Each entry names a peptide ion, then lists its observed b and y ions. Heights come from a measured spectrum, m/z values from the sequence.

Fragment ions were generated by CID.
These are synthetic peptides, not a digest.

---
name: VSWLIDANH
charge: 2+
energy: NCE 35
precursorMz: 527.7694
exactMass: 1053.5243
mz: [187.108, 270.120, 341.157, 373.187, 434.719, 456.184, 478.235, 486.271, 569.268, 599.355, 682.352, 714.382, 785.419, 868.431, 955.463]
intensity: [8, 3, 9, 16, 77, 58, 6, 39, 100, 22, 40, 5, 2, 28, 5]
ion: ["b2", "y2", "y3", "b3", "y7^2", "y4", "y8^2", "b4", "y5", "b5", "y6", "b6", "b7", "y7", "y8"]

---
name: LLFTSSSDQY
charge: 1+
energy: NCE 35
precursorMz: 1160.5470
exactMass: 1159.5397
mz: [374.244, 425.167, 475.292, 512.199, 562.324, 599.231, 649.356, 686.263, 736.388, 787.310, 851.415, 934.379, 979.473, 1047.463]
intensity: [2, 2, 7, 4, 8, 13, 12, 27, 10, 34, 67, 65, 100, 2]
ion: ["b3", "y3", "b4", "y4", "b5", "y5", "b6", "y6", "b7", "y7", "b8", "y8", "b9", "y9"]

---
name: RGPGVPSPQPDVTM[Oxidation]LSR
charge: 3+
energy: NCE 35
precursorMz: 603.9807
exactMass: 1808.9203
mz: [262.151, 326.182, 374.709, 375.235, 438.738, 467.272, 487.264, 522.270, 531.766, 544.778, 564.325, 580.292, 594.312, 623.318, 623.808, 644.836, 651.357, 672.335, 718.354, 722.387, 774.896, 798.906, 818.412, 837.413, 876.469, 934.466, 1062.525]
intensity: [3, 2, 3, 3, 43, 100, 2, 2, 1, 2, 1, 25, 13, 7, 3, 2, 29, 22, 4, 6, 7, 1, 6, 2, 28, 54, 2]
ion: ["y2", "b7^2", "b8^2", "y3", "b9^2", "b5", "b10^2", "y4", "y9^2", "b11^2", "b6", "y10^2", "b12^2", "y5", "y11^2", "b13^2", "b7", "y12^2", "b14^2", "y6", "b15^2", "y15^2", "b16^2", "y7", "b9", "y8", "y9"]

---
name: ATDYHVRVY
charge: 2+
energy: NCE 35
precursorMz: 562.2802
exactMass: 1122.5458
mz: [173.092, 182.081, 281.150, 288.119, 337.193, 418.724, 422.209, 437.251, 451.182, 471.743, 476.238, 526.762, 536.319, 588.241, 673.378, 687.310, 836.441, 843.411, 942.479, 951.468]
intensity: [3, 4, 9, 13, 31, 78, 100, 84, 5, 88, 76, 43, 95, 32, 87, 42, 26, 21, 6, 27]
ion: ["b2", "y1", "y2", "b3", "y5^2", "y6^2", "b7^2", "y3", "b4", "b8^2", "y7^2", "y8^2", "y4", "b5", "y5", "b6", "y6", "b7", "b8", "y7"]

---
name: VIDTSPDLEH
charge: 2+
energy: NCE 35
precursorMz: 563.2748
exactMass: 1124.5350
mz: [213.160, 285.119, 328.187, 398.203, 399.685, 429.234, 457.199, 513.230, 516.266, 610.283, 613.319, 697.315, 728.346, 798.363, 841.430, 913.390, 970.473, 1026.474]
intensity: [23, 4, 9, 5, 2, 10, 4, 74, 19, 51, 67, 21, 2, 28, 3, 100, 9, 2]
ion: ["b2", "y2", "b3", "y3", "y7^2", "b4", "y8^2", "y4", "b5", "y5", "b6", "y6", "b7", "y7", "b8", "y8", "b9", "y9"]

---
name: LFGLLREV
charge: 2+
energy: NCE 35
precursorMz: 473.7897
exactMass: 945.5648
mz: [247.129, 261.160, 318.181, 343.713, 403.230, 415.250, 417.248, 431.265, 516.314, 544.349, 629.398, 686.420, 700.450, 829.493, 833.488]
intensity: [5, 29, 10, 1, 24, 14, 14, 16, 39, 6, 6, 100, 6, 9, 7]
ion: ["y2", "b2", "b3", "y6^2", "y3", "b7^2", "y7^2", "b4", "y4", "b5", "y5", "y6", "b6", "b7", "y7"]

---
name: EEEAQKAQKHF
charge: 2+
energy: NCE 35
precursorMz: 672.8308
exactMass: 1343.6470
mz: [259.092, 303.145, 388.135, 431.240, 443.748, 459.172, 479.267, 543.788, 559.299, 587.231, 590.291, 608.309, 630.336, 715.326, 758.431, 786.363, 886.489, 914.421, 957.526, 1042.516, 1086.569]
intensity: [5, 100, 14, 9, 12, 5, 30, 49, 28, 9, 81, 23, 49, 5, 33, 16, 7, 28, 23, 88, 12]
ion: ["b2", "y2", "b3", "y3", "y7^2", "b4", "y8^2", "y9^2", "y4", "b5", "b10^2", "y10^2", "y5", "b6", "y6", "b7", "y7", "b8", "y8", "b9", "y9"]

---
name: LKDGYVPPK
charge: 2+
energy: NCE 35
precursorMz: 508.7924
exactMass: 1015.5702
mz: [147.113, 242.186, 244.166, 341.218, 357.213, 387.213, 388.203, 414.235, 435.740, 440.287, 452.250, 577.298, 603.350, 660.372, 676.366, 773.419, 775.398, 870.472, 903.493]
intensity: [2, 21, 11, 62, 9, 3, 1, 2, 6, 7, 29, 3, 2, 20, 42, 5, 100, 8, 2]
ion: ["y1", "b2", "y2", "y3", "b3", "b7^2", "y7^2", "b4", "b8^2", "y4", "y8^2", "b5", "y5", "y6", "b6", "b7", "y7", "b8", "y8"]

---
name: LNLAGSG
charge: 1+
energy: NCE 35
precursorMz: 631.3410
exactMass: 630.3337
mz: [220.093, 228.134, 291.130, 341.218, 404.214, 412.255, 469.277, 518.257, 556.309]
intensity: [2, 26, 6, 44, 36, 71, 41, 6, 100]
ion: ["y3", "b2", "y4", "b3", "y5", "b4", "b5", "y6", "b6"]

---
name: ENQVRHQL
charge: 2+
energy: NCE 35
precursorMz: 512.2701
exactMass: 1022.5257
mz: [244.093, 260.160, 372.151, 382.694, 390.727, 397.219, 446.723, 447.749, 471.220, 553.320, 627.321, 652.389, 764.380, 780.448]
intensity: [3, 6, 5, 12, 14, 12, 100, 25, 2, 21, 11, 14, 28, 8]
ion: ["b2", "y2", "b3", "b6^2", "y6^2", "y3", "b7^2", "y7^2", "b4", "y4", "b5", "y5", "b6", "y6"]

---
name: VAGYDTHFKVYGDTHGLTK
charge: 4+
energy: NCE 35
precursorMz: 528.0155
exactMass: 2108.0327
mz: [171.113, 328.690, 485.230, 496.246, 506.225, 510.251, 518.912, 535.279, 573.621, 627.976, 641.317, 646.983, 670.662, 683.362, 727.341]
intensity: [2, 6, 3, 1, 2, 3, 3, 1, 4, 3, 5, 100, 35, 1, 7]
ion: ["b2", "y6^2", "b13^3", "y9^2", "b5", "b9^2", "b14^3", "y14^3", "y15^3", "y16^3", "b11^2", "y17^3", "y18^3", "y12^2", "b13^2"]

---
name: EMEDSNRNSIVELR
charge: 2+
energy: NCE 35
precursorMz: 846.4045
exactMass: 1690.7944
mz: [288.203, 417.246, 493.791, 516.314, 550.812, 594.328, 629.398, 638.285, 651.842, 702.807, 716.430, 759.349, 781.883, 830.473, 862.336, 976.379, 1063.411, 1176.495, 1275.563, 1404.606, 1517.690]
intensity: [27, 5, 2, 7, 2, 100, 5, 1, 29, 1, 10, 1, 51, 13, 3, 2, 2, 4, 9, 36, 7]
ion: ["y2", "y3", "y8^2", "y4", "y9^2", "y10^2", "y5", "b11^2", "y11^2", "b12^2", "y6", "b13^2", "y13^2", "y7", "b7", "b8", "b9", "b10", "b11", "b12", "b13"]